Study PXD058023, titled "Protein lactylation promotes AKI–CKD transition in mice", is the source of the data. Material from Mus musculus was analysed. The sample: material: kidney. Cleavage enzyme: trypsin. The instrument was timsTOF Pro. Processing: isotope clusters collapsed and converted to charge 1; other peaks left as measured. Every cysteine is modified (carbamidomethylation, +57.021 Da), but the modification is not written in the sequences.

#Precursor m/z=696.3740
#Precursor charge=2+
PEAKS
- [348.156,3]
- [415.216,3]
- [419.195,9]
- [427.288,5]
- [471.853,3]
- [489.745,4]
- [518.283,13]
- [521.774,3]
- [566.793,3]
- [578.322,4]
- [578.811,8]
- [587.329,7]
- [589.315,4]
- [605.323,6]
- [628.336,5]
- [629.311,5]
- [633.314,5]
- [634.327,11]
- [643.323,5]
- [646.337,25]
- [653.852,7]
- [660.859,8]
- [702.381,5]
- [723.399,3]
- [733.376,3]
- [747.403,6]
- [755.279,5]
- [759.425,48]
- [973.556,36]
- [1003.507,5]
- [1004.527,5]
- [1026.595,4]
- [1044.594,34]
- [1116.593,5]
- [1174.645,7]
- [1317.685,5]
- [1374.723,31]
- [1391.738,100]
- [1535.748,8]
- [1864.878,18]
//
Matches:
1) AFEAK(hib)LQEIEK (prob. 0.90)
Elemental formula: C63H102N14O21
Monoisotopic mass: 1390.7344 Da
Mass error: -0.7 ppm
Explained intensity: 68%
Backbone bonds with an ion: 9 of 10
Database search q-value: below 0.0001
Source protein: Sterile alpha motif domain-containing protein 9-like (Samd9l, Q69Z37)
Position in protein: 859-869
Species: Mus musculus
Measured neutral mass: 1390.733 Da
Order taken from the database: E10-K11
Matched peaks:
| m/z | ion |
|---|---|
| 348.156 | b3 |
| 415.216 | internal EAK(hib) |
| 419.195 | b4 |
| 518.283 | y4 |
| 578.322 | y9-H2O 2+ |
| 578.811 | y9-NH3 2+ |
| 587.329 | y9 2+ |
| 628.336 | y5-H2O |
| 629.311 | y5-NH3 |
| 646.337 | y5 |
| 660.859 | y10 2+ |
| 759.425 | y6 |
| 973.556 | y7 |
| 1003.507 | b8 |
| 1026.595 | y8-H2O |
| 1044.594 | y8 |
| 1116.593 | b9 |
| 1391.738 | precursor |